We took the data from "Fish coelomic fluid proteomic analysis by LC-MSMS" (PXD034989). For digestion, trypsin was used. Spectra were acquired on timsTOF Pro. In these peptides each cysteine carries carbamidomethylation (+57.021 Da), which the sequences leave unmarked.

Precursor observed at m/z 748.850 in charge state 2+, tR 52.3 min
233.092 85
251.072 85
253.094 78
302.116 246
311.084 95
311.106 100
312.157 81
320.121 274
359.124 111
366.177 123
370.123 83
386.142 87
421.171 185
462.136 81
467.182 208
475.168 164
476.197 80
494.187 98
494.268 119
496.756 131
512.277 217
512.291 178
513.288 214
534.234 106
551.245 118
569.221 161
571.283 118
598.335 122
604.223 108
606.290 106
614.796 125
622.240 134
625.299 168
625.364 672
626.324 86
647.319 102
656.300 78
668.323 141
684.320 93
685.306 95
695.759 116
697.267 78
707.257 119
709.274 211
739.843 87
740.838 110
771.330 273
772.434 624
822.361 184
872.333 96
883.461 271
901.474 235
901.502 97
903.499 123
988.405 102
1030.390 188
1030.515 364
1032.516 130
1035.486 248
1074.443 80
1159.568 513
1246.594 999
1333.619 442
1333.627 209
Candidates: {"YSSEEEFLHDLK": "firm"}
Modifications: none; Monoisotopic mass: 1495.6831 Da; Bond coverage: 8 of 11; Measured neutral mass: 1495.685 Da
Peak labels:
b2-H2O	233.092
HD internal	253.094
b3-H2O	320.121
LHD internal	366.177
b4	467.182
SEEE internal	475.168
y4-H2O	494.268
y4	512.277
y9-H2O^2	571.283
y10-H2O^2	614.796
y5	625.364
b6-H2O	707.257
precursor-H2O^2	739.843
y6	772.434
b7	872.333
y7-H2O	883.461
y7	901.474
y8	1030.515
y9	1159.568
y10	1246.594
y11	1333.627